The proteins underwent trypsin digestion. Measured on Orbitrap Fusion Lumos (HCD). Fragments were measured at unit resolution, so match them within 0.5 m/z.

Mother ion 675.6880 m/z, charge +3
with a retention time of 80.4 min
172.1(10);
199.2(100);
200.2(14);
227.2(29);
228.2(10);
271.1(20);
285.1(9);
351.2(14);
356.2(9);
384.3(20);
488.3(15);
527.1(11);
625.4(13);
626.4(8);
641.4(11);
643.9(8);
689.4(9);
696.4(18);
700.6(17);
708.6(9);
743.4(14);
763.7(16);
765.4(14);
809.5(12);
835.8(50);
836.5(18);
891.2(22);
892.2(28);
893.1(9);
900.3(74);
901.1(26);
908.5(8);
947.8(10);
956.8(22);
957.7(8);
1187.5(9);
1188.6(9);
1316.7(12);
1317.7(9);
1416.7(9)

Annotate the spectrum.
351.2 y3; 488.3 y4; 625.4 y5; 696.4 y6; 809.5 y7; 908.5 y8; 1316.7 y9; 708.6 y10²⁺; 900.3 y14²⁺; 956.8 y15²⁺; 227.2 b2; 199.2 a2; 1317.7 y9 13C

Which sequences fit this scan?
1) LLGNVLVC(+305.07)VLAHHFGK (90%)